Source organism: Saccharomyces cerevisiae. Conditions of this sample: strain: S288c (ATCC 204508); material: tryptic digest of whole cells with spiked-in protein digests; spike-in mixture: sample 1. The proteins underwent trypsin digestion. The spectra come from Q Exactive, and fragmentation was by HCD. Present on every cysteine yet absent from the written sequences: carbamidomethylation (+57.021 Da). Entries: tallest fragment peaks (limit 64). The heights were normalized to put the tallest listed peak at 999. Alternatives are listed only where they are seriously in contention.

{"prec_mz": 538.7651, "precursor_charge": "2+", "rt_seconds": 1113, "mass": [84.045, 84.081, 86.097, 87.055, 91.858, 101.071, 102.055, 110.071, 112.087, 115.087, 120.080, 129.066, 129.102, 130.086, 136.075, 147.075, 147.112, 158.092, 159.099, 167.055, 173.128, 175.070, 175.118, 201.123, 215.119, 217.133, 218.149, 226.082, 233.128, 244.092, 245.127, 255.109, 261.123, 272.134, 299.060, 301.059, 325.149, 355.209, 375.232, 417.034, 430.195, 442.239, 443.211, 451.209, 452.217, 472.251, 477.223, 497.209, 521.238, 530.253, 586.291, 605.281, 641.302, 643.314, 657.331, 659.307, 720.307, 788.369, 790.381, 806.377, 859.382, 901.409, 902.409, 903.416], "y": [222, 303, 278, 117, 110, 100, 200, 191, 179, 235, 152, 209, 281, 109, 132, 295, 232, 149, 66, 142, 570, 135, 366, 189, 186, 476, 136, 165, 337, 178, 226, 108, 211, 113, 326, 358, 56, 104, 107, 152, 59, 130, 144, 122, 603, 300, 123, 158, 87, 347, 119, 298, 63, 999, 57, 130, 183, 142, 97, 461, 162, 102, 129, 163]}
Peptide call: SLRDQGMNR (confidence 0.99)
Formula: C41H73N17O15S; Monoisotopic mass: 1075.5193 Da; Intensity explained: 31%; Cleavages seen: 7 of 8; From protein: Deoxyhypusine synthase (DYS1, P38791); Location: 160-168; Neutral mass: 1075.516 Da; Residues the ladder does not order: S1-L2
Peak identities: {"Imm-Q-NH3": 84.05, "Imm-L/I": 86.10, "Imm-N": 87.06, "Imm-Q": 101.07, "Imm-R-NH3": 112.09, "y1-NH3": 158.09, "a2": 173.13, "y1": 175.12, "b2": 201.12, "y2-NH3": 272.13, "y7-NH3^2+": 430.20, "b4": 472.25, "y4": 477.22, "prec-NH3^2+": 530.25, "y5": 605.28, "b6": 657.33, "y6": 720.31, "b7": 788.37, "y7-NH3": 859.38, "b8": 902.41}